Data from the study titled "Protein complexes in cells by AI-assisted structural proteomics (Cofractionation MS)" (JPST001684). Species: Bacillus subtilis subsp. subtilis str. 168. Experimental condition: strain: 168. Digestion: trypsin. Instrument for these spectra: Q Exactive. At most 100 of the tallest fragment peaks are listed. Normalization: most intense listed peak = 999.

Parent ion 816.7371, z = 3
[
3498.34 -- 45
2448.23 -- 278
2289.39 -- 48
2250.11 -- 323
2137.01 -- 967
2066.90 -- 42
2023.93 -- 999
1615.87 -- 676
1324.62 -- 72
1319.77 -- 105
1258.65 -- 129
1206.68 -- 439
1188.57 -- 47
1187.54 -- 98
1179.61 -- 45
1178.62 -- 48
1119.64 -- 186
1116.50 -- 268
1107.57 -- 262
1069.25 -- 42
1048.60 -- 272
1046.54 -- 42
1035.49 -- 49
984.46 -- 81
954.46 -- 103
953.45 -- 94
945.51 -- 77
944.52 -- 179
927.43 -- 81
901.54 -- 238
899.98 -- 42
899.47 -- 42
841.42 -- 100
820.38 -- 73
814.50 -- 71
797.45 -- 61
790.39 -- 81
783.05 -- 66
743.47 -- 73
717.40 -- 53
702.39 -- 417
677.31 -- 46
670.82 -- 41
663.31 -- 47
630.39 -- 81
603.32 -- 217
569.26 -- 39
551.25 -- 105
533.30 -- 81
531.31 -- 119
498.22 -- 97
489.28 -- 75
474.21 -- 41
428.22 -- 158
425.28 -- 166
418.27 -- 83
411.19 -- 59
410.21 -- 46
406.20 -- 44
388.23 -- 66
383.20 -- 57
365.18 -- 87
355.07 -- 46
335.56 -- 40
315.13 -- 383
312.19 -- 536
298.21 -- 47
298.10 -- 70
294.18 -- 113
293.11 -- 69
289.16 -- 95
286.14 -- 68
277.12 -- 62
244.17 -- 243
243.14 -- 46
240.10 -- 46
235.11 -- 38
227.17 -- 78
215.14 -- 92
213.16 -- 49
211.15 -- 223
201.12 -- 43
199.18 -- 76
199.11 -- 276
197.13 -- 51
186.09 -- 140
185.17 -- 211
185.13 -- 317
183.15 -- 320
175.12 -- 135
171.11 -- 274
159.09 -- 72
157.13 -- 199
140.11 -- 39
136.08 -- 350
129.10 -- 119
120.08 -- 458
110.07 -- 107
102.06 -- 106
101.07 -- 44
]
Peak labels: 175.12 is y1 +R; 289.16 is y2 +N; 677.31 is y5 +N(-17.03)YQ; 790.39 is y6 +L; 953.45 is y7 +Y; 1116.50 is y8 +Y; 1187.54 is y9 +A; 1324.62 is y10 +H; 820.38 is y12++ +WE; 927.43 is y14++ +DV; 2023.93 is y16 +GL; 2137.01 is y17 +L; 2250.11 is y18 +I; 199.11 is b2 +TP; 312.19 is b3 +I; 425.28 is b4 +L; 294.18 is b3-H2O; 171.11 is a2; 286.14 is internal-GLD; 101.07 is immonium Q; 102.06 is immonium E; 110.07 is immonium H; 136.08 is immonium Y; 159.09 is immonium W
Best match: TPILGLDVWEHAYYLN(-17.03)YQNR
Probability: 55%
Alternatives: TPILGLDVWEHAYYLNYQ(-17.03)NR - 15%; other - 30%
Precursor neutral mass: 2447.189 Da